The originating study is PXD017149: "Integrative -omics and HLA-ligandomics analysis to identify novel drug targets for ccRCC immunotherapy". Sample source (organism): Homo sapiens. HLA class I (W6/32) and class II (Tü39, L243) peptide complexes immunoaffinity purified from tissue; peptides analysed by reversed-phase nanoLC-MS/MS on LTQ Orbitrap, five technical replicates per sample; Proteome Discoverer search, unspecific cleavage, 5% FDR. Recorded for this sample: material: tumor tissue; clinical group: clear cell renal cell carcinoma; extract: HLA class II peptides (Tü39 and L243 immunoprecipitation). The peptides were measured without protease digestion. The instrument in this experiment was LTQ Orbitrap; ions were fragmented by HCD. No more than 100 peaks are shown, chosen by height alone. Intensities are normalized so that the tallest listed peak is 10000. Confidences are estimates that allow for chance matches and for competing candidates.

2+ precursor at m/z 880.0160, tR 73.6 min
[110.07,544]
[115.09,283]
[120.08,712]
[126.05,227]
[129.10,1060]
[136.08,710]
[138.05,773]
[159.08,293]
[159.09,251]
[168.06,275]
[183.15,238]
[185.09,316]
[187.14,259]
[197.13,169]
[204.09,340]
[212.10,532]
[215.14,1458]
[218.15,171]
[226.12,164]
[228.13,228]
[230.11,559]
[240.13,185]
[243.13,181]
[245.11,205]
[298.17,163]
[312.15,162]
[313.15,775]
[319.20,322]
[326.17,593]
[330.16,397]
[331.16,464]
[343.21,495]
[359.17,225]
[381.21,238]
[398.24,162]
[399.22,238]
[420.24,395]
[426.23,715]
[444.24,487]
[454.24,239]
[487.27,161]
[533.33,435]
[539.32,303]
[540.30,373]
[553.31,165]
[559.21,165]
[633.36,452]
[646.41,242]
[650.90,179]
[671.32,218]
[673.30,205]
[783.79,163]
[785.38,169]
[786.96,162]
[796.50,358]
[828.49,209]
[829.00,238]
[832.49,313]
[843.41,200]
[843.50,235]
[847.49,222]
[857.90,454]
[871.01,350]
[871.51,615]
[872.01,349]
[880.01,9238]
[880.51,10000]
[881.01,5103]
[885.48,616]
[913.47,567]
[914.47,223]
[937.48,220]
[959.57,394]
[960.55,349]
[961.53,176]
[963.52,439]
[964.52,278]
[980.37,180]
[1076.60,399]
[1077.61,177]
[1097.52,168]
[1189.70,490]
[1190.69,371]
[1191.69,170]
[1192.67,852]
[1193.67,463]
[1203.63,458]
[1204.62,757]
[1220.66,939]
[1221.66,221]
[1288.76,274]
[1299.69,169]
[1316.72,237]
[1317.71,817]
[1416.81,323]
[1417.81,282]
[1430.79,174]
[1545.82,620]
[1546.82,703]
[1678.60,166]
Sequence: VSRQVLIYLARELAAG
Certainty: 0.90
Also possible: none in contention
PTMs: none
Formula: C79H135N23O22
Protein: Carboxypeptidase D (CPD, O75976)
Species: Homo sapiens
Labelled peaks:
m/z 963.52: y9
m/z 1076.60: y10
m/z 1189.70: y11
m/z 1288.76: y12
m/z 1416.81: y13
m/z 786.96: y14^2
m/z 343.21: b3
m/z 796.50: b7
m/z 959.57: b8
m/z 454.24: b4-NH3
m/z 553.31: b5-NH3
m/z 871.01: prec-H2O^2
m/z 871.51: prec-NH3^2
m/z 880.01: prec^2
m/z 136.08: Y immonium
m/z 872.01: prec-NH3^2 isotope
m/z 880.51: prec^2 isotope
m/z 881.01: prec^2 2nd isotope
m/z 964.52: y9 isotope
m/z 1077.61: y10 isotope
m/z 1190.69: y11 isotope
m/z 1191.69: y11 2nd isotope
m/z 1417.81: y13 isotope
Apparently also in the isolation window: TGATLINEQWLLTTAK (2+), giving b2 159.08, y2 218.15, b3 230.11, y3 319.20, b4 331.16, y4 420.24, b5 444.24, y5 533.33, y6 646.41, y7 832.49, y8 960.55, y10 1203.63, y11 1316.72